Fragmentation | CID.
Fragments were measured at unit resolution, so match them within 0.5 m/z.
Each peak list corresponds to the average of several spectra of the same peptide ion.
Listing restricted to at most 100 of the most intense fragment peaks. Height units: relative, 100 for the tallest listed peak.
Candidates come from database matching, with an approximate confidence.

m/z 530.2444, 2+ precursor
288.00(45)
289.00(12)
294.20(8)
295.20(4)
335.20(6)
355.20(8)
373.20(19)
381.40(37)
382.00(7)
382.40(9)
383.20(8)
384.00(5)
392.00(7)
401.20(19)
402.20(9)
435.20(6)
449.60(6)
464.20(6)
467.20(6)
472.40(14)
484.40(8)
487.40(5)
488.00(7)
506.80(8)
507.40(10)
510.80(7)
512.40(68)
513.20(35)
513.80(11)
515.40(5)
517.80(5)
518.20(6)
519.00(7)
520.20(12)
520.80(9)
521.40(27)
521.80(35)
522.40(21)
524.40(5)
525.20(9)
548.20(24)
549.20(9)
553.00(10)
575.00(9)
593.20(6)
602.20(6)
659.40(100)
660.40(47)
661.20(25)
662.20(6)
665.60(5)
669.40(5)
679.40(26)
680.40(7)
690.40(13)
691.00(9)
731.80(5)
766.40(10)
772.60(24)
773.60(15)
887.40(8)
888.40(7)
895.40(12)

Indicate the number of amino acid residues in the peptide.
9 amino acid residues.

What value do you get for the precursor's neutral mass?
Multiplying (m/z − 1.00728) by 2 gives a neutral mass of 1058.474 Da.

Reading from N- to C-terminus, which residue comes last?
Lysine, i.e. K.

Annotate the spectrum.
y(2) +FK (294.20), y(3) +S (381.40), y(4) +M (512.40), y(5) +F (659.40), y(6) +L (772.60), y(7) +D (887.40), b(3) +DGD (288.00), b(4) +L (401.20), b(5) +F (548.20), b(6) +M (679.40), b(7) +S (766.40), b(8)-H2O (895.40), p-H2O++ (521.40), b(5) isotope (549.20), y(5) isotope (660.40), b(6) isotope (680.40), y(6) isotope (773.60)

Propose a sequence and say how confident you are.
DGDLFMSFK
Estimated probability: 99%

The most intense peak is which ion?
The peak at m/z 659.40 is y(5): the last 5 residues (FMSFK), charge 1+.

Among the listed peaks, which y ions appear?
y2, y3, y4, y5, y6 and y7.

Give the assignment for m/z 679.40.
The peak at m/z 679.40 belongs to b(6), i.e. the first 6 residues (DGDLFM), charge 1+.